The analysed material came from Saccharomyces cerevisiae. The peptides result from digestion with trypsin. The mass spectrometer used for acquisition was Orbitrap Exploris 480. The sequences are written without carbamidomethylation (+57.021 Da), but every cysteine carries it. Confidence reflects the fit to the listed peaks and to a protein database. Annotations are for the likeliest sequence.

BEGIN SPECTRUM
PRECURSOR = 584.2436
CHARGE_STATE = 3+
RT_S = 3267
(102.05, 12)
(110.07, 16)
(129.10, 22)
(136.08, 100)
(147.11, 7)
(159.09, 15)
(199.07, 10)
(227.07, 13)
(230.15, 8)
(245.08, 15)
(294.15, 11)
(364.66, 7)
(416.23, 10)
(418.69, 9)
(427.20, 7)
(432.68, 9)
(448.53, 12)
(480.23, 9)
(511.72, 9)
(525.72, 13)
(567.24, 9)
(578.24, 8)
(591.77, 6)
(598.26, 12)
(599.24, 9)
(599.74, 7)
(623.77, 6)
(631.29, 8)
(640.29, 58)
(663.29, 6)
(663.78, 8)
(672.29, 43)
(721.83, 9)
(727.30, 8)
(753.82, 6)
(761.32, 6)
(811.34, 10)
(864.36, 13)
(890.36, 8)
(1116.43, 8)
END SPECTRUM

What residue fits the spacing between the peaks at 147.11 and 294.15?
The residue mass of methionine (M) with oxidation is 147.04, which matches the gap of 147.04.

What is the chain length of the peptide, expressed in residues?
Its length is 13 residues.

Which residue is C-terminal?
It is lysine (K).

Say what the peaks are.
y1 (147.11), y2 (294.15), y3 (480.23), y9 2+ (623.77), y10 2+ (672.29), y10 3+ (448.53), y11 2+ (753.82), y12 2+ (811.34), b2 (245.08), b7 (890.36), y1-H2O (129.10), y2-CH4SO (230.15), y3-CH4SO (416.23), y5-H2O 2+ (364.66), y10-CH4SO 2+ (640.29), y10-H2O 2+ (663.29), y10-NH3 2+ (663.78), y11-CH4SO 2+ (721.83), b2-H2O (227.07), b9-H2O (1116.43), a1 (102.05), precursor-H2O 3+ (578.24), int(PNRDD) (598.26), int(PNRDDE) (727.30), immonium H (110.07), immonium Y (136.08), immonium W (159.09)

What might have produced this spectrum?
EDYPNRDDEHWM(ox)K
Est. probability: 99%